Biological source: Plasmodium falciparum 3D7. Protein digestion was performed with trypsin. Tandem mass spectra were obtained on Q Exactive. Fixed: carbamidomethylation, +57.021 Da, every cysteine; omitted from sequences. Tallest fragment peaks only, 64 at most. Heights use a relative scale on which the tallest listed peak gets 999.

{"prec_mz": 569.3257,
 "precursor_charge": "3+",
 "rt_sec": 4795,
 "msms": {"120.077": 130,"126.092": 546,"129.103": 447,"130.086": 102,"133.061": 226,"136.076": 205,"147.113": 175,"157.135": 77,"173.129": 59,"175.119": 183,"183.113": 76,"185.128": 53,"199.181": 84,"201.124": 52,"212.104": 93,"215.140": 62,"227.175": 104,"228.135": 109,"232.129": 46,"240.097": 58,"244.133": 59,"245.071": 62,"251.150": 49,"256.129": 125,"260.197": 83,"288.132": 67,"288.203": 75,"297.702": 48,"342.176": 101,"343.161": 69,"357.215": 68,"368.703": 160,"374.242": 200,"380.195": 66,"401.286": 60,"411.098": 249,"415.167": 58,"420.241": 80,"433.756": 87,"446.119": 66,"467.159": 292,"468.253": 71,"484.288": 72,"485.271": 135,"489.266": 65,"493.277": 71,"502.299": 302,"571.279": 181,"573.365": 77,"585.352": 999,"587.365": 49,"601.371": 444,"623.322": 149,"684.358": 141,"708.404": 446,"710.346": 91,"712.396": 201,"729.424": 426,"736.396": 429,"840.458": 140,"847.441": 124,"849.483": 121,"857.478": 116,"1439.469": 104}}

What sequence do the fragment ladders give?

The precursor at m/z 569.3257, charge 3+, has a neutral mass of 1704.955 Da.

y ions read from the C-terminal end; the starting point is water plus a proton (19.018):
y1 147.113: +128.095 = K
y2 260.197: +113.084 = L/I
y3 374.242: +114.045 = N
y4 502.299: +128.057 = Q
y5 601.371: +99.072 = V
y6 729.424: +128.053 = Q
y7 857.478: +128.054 = Q
Delta (MH+ - last y): 848.48 = an open gap

For the b series, read from the N-terminus and start from a proton (1.007):
b2 244.133: +243.126 = a gap that fits D + K, or R + S (order open)
b3 357.215: +113.082 = L/I
b5 623.322: +266.107 = a gap that fits E + H (order open)
b6 736.396: +113.074 = L/I
b7 849.483: +113.087 = L/I

That gives [gap 243.126]L[gap 266.107]LLQQVQNLK; these steps do not settle the rest. L stands for leucine or isoleucine, which have the same mass.

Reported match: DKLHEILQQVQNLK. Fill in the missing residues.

243.126 = DK (calculated 243.122)
266.107 = HE (calculated 266.102)
The peptide's calculated mass is 1704.952 Da.

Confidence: confident
Fragment annotation:
- 147.113: y1
- 260.197: y2
- 374.242: y3
- 502.299: y4
- 601.371: y5
- 729.424: y6
- 857.478: y7
- 244.133: b2
- 357.215: b3
- 623.322: b5
- 736.396: b6
- 368.703: b6(2+)
- 849.483: b7
- 489.266: b8(2+)
- 129.103: y1-H2O
- 130.086: y1-NH3
- 484.288: y4-H2O
- 485.271: y4-NH3
- 712.396: y6-NH3
- 840.458: y7-NH3
- 708.404: a6
- 342.176: internal VQN
- 380.195: internal LHE
- 493.277: internal LHEI